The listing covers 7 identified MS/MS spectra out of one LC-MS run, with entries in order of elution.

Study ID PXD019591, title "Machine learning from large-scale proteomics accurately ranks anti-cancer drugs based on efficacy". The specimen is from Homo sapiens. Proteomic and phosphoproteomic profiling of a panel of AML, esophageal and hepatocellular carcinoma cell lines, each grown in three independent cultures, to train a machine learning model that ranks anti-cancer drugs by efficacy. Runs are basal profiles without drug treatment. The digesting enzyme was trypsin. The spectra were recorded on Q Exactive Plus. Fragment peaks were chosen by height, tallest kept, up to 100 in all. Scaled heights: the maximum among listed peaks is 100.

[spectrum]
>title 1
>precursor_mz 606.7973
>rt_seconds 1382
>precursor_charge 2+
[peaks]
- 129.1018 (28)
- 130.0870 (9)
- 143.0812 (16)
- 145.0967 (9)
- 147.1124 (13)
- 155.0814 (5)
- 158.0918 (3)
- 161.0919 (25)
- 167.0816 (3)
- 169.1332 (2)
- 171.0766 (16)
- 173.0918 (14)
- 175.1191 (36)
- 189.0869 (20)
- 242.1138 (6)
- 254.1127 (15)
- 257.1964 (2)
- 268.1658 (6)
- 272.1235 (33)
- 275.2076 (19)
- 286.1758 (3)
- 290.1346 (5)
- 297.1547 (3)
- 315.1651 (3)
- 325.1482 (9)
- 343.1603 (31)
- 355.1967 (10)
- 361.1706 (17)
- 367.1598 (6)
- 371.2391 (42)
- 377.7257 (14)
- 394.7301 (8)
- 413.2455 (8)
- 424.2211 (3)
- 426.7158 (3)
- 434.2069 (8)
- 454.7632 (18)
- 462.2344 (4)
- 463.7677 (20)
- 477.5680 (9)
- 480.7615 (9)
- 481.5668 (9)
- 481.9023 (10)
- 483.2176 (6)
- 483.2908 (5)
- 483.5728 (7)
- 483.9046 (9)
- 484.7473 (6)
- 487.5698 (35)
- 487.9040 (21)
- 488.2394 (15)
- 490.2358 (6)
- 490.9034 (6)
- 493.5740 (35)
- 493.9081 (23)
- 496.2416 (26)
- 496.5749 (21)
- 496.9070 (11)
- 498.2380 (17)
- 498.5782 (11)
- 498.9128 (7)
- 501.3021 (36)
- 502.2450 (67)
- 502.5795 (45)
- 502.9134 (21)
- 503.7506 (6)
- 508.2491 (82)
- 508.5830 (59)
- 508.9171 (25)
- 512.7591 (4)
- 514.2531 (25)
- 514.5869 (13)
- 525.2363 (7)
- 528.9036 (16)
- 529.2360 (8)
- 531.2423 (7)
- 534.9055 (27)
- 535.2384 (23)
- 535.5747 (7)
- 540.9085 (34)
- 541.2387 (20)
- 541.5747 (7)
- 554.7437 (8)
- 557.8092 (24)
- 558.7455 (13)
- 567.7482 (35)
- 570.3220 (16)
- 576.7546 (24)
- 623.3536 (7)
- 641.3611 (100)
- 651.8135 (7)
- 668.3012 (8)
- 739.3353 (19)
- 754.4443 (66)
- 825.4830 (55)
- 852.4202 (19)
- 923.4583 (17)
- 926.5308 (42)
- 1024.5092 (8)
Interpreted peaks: 147.11 -> y1, 275.21 -> y2, 501.30 -> y4, 668.30 -> y5, 739.34 -> y6, 852.42 -> y7, 426.72 -> y7^2+, 923.46 -> y8, 462.23 -> y8^2+, 1024.51 -> y9, 512.76 -> y9^2+, 189.09 -> b2, 290.13 -> b3, 361.17 -> b4, 129.10 -> y1-18, 130.09 -> y1-17, 257.20 -> y2-18, 483.29 -> y4-18, 570.32 -> y5-98, 641.36 -> y6-98, 754.44 -> y7-98, 377.73 -> y7-98^2+, 825.48 -> y8-98, 413.25 -> y8-98^2+, 926.53 -> y9-98, 463.77 -> y9-98^2+, 503.75 -> y9-18^2+, 171.08 -> b2-18, 272.12 -> b3-18, 343.16 -> b4-18, 525.24 -> b10-17^2+, 161.09 -> a2, 557.81 -> p-98^2+, 268.17 -> internal TAI-18, 286.18 -> internal TAI, 355.20 -> internal PEK
Top hit: TSTAIAS[Phospho]PEKK (very strong, 99%)
Mods: phosphorylation on S7
Elemental formula: C48H86N13O21P
Intensity explained: 40%
Taxon: Homo sapiens
Measured neutral mass: 1211.580 Da

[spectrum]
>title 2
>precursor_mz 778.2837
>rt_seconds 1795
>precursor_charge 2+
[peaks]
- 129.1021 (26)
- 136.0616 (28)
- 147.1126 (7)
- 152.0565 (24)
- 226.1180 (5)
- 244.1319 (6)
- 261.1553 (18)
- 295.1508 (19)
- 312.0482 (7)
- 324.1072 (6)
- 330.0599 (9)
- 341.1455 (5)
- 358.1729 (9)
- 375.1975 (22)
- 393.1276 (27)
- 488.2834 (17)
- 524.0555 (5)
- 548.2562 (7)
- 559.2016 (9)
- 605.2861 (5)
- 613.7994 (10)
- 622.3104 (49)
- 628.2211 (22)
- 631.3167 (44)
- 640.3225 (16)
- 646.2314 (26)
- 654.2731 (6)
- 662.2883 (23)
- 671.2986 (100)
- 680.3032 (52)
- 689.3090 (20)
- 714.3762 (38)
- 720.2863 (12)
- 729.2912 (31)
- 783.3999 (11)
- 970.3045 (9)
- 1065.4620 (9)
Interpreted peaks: 147.11 -> y1, 261.16 -> y2, 375.20 -> y3, 488.28 -> y4, 714.38 -> y6, 1065.46 -> y9, 324.11 -> b2, 129.10 -> y1-18, 244.13 -> y2-17, 358.17 -> y3-17, 783.40 -> y7-98, 393.13 -> b3-98, 970.30 -> b8-98, 729.29 -> p-98^2+
Top hit: S[Phospho]RS[Phospho]PSS[Phospho]PELNNK (strong, 90%); else S[Phospho]RS[Phospho]PS[Phospho]SPELNNK (very weak, 5%)
Mods: phosphorylation on S1, phosphorylation on S3 and phosphorylation on S6
Elemental formula: C53H93N18O30P3
Intensity explained: 32%
Taxon: Homo sapiens
Measured neutral mass: 1554.553 Da

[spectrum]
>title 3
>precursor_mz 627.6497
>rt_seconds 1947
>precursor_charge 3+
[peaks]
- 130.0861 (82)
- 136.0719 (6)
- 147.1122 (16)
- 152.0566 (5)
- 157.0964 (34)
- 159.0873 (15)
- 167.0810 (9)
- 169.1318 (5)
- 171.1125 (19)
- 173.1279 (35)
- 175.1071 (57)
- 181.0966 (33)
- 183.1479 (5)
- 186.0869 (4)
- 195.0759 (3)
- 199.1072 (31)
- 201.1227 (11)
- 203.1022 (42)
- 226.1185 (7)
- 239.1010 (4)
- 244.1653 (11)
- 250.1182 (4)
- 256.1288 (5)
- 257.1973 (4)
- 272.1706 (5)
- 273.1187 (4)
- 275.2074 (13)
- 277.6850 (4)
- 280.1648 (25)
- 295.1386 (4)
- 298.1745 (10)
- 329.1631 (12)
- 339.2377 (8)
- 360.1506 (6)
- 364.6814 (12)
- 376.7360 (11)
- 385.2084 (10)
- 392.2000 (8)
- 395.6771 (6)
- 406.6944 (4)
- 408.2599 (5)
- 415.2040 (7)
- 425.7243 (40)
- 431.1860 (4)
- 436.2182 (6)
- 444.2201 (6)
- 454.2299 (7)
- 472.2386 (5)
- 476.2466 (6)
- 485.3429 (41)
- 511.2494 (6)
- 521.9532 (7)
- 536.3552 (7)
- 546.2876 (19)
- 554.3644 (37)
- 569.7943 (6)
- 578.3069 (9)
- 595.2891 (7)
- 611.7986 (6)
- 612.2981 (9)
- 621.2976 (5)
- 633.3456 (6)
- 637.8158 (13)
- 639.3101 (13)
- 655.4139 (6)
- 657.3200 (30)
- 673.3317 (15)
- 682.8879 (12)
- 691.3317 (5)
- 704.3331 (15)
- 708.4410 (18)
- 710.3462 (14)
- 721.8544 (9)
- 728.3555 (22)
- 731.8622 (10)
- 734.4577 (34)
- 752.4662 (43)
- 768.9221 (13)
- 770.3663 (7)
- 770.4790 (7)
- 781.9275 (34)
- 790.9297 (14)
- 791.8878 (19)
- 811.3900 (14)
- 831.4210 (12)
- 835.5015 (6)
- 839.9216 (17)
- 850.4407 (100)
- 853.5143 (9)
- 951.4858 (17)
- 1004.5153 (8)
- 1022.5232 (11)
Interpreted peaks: 147.11 -> y1, 275.21 -> y2, 485.34 -> y4, 850.44 -> y7, 425.72 -> y7^2+, 951.49 -> y8, 476.25 -> y8^2+, 1022.52 -> y9, 691.33 -> y13^2+, 839.92 -> y16^2+, 203.10 -> b2, 130.09 -> y1-17, 257.20 -> y2-18, 554.36 -> y5-98, 277.69 -> y5-98^2+, 655.41 -> y6-98, 752.47 -> y7-98, 376.74 -> y7-98^2+, 853.51 -> y8-98, 1004.52 -> y9-18, 639.31 -> y12-17^2+, 731.86 -> y14-18^2+, 790.93 -> y16-98^2+, 175.11 -> a2, 171.11 -> internal TP-28, 173.13 -> internal TV-28, 181.10 -> internal TP-18, 186.09 -> internal GQ, 199.11 -> internal TP, 201.12 -> internal TV, 273.12 -> internal SGQ, 280.16 -> internal PTV-18, 298.17 -> internal PTV, 339.24 -> internal PIK, 360.15 -> internal SSGQ, 385.21 -> internal PTVS, 472.24 -> internal PTVSS, 704.33 -> internal PTS[Phospho]PIK
Top hit: TTPTVSSGQATPTS[Phospho]PIKK (very strong, 98%)
Mods: phosphorylation on S14
Elemental formula: C77H134N21O31P
Intensity explained: 59%
Taxon: Homo sapiens
Measured neutral mass: 1879.927 Da

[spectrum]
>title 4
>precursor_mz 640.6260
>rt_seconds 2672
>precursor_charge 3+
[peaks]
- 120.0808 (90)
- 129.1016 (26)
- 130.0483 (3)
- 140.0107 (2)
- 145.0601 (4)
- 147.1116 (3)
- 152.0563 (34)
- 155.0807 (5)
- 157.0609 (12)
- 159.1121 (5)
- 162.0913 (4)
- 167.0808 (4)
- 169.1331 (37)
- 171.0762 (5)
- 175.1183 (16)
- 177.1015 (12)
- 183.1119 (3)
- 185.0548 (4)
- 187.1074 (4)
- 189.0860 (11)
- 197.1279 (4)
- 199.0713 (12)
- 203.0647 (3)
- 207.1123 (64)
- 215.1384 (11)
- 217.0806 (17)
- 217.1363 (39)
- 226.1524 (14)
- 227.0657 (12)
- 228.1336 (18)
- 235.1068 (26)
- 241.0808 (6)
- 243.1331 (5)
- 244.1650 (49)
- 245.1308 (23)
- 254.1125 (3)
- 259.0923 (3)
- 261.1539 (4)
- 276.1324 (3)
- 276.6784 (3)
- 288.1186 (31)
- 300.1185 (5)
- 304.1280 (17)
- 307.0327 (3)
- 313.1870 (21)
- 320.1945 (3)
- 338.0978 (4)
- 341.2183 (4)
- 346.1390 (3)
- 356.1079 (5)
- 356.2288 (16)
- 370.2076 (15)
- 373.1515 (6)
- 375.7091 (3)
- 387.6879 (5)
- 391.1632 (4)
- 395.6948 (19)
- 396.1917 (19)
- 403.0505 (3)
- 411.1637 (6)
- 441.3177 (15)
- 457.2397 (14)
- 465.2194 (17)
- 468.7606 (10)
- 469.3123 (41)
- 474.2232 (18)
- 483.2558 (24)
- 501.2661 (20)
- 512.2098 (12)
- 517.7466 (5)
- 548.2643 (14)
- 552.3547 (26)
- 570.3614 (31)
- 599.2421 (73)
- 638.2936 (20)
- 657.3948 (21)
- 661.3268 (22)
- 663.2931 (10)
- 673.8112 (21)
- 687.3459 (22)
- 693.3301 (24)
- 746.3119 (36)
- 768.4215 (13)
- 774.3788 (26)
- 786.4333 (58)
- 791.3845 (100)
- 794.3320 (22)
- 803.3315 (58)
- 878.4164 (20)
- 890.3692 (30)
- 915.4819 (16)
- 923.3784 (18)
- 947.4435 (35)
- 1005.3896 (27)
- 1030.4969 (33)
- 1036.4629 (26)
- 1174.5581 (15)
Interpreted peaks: 147.11 -> y1, 244.17 -> y2, 411.16 -> y3, 512.21 -> y4, 599.24 -> y5, 746.31 -> y6, 803.33 -> y7, 890.37 -> y8, 1005.39 -> y9, 356.23 -> b4, 469.31 -> b5, 570.36 -> b6, 657.39 -> b7, 786.43 -> b8, 915.48 -> b9, 1030.50 -> b10, 1174.56 -> b12, 129.10 -> y1-18, 313.19 -> y3-98, 501.27 -> y5-98, 1036.46 -> y10-98, 226.15 -> b5-18^2+, 552.35 -> b6-18, 276.68 -> b6-18^2+, 320.19 -> b7-18^2+, 768.42 -> b8-18, 441.32 -> a5, 145.06 -> internal SG, 171.08 -> internal TS-18, 185.05 -> internal DS-18, 189.09 -> internal TS, 197.13 -> internal LT-18, 199.07 -> internal SE-18, 203.06 -> internal DS, 207.11 -> internal FS-28, 215.14 -> internal LT, 217.08 -> internal SE, 228.13 -> internal GGL, 235.11 -> internal FS, 241.08 -> internal EE-18, 259.09 -> internal EE, 341.22 -> internal GGLL, 120.08 -> F immonium
Top hit: KGGLLTSEEDSGFSTS[Phospho]PK (very strong, 99%)
Mods: phosphorylation on S16
Elemental formula: C78H127N20O34P
Intensity explained: 54%
Taxon: Homo sapiens
Measured neutral mass: 1918.856 Da

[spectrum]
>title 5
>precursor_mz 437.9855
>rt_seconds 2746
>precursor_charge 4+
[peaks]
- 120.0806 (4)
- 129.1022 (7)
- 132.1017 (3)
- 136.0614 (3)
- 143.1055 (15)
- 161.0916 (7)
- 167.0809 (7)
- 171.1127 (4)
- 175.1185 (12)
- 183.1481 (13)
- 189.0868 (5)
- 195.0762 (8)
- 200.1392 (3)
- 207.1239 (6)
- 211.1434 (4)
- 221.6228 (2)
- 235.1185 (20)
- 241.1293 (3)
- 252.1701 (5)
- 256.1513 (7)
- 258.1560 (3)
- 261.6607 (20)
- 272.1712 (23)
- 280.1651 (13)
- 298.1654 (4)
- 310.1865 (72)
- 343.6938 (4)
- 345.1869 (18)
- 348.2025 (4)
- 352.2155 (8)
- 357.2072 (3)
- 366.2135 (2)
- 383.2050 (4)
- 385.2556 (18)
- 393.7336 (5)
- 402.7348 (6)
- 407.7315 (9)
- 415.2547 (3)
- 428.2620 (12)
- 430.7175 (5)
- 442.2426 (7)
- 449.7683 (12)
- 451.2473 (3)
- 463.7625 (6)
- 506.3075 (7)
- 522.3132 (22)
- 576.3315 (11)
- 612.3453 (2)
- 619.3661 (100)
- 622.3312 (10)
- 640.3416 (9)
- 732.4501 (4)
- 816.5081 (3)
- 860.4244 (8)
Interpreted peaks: 175.12 -> y1, 272.17 -> y2, 385.26 -> y3, 522.31 -> y4, 261.66 -> y4^2+, 619.37 -> y5, 310.19 -> y5^2+, 207.12 -> y5^3+, 732.45 -> y6, 415.25 -> y7^2+, 189.09 -> b2, 345.19 -> b3, 442.24 -> b4, 221.62 -> b4^2+, 640.34 -> b6, 449.77 -> y8-98^2+, 506.31 -> y9-98^2+, 622.33 -> b6-18, 161.09 -> a2, 612.35 -> a6, 183.15 -> internal PI-28, 211.14 -> internal PI, 235.12 -> internal PH, 258.16 -> internal TR, 348.20 -> internal IPH
Top hit: STRPPTLS[Phospho]PIPHIPR (very strong, 99%)
Mods: phosphorylation on S8
Elemental formula: C75H126N23O23P
Intensity explained: 70%
Taxon: Homo sapiens
Measured neutral mass: 1747.913 Da

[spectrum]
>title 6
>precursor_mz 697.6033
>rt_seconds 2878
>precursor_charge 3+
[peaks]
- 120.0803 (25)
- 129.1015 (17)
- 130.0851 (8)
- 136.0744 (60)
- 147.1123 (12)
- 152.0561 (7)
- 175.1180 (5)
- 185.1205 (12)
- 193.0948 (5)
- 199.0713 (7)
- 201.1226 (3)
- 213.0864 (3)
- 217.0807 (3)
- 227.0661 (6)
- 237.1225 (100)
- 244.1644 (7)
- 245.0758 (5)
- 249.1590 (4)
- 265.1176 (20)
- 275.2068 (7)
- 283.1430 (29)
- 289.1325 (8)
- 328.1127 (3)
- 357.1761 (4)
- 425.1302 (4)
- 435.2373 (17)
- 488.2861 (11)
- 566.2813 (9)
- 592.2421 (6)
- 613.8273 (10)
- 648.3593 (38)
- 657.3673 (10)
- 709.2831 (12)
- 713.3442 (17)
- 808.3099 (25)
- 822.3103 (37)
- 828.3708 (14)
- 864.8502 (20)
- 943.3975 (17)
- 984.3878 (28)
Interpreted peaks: 147.11 -> y1, 275.21 -> y2, 435.24 -> y3, 566.28 -> y4, 713.34 -> y5, 357.18 -> y5^2+, 828.37 -> y6, 943.40 -> y7, 709.28 -> y11^2+, 265.12 -> b2, 129.10 -> y1-18, 130.09 -> y1-17, 592.24 -> y9-18^2+, 808.31 -> y13-98^2+, 864.85 -> y14-98^2+, 237.12 -> a2, 199.07 -> internal TD-18, 217.08 -> internal TD, 227.07 -> internal DE-18, 245.08 -> internal DE, 289.13 -> internal C[Carbamidomethyl]K, 120.08 -> F immonium, 136.07 -> Y immonium
Top hit: TYIS[Phospho]ETDEEDDFMC[Carbamidomethyl]KK (strong, 95%)
Mods: phosphorylation on S4 and carbamidomethylation on C14
Elemental formula: C84H128N19O37PS2
Intensity explained: 66%
Taxon: Homo sapiens
Measured neutral mass: 2089.788 Da

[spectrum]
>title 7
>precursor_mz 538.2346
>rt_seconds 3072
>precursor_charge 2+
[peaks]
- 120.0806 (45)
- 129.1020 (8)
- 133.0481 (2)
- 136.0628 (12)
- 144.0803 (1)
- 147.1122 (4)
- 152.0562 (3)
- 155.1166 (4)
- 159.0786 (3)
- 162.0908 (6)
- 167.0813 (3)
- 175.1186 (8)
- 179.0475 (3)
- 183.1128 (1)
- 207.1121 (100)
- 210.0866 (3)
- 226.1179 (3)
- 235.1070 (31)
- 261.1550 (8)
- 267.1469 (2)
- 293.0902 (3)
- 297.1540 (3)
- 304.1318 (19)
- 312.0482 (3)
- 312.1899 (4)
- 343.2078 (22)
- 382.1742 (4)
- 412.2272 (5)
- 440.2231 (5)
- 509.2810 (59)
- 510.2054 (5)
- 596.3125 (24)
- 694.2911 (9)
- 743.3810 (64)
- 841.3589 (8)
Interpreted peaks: 175.12 -> y1, 343.21 -> y3, 510.21 -> y4, 304.13 -> y5^2+, 694.29 -> y6, 841.36 -> y7, 235.11 -> b2, 382.17 -> b3, 412.23 -> y4-98, 509.28 -> y5-98, 596.31 -> y6-98, 743.38 -> y7-98, 207.11 -> a2, 120.08 -> F immonium
Top hit: SFFSPS[Phospho]PAR (very strong, 99%)
Mods: phosphorylation on S6
Elemental formula: C46H67N12O16P
Intensity explained: 82%
Taxon: Homo sapiens
Measured neutral mass: 1074.455 Da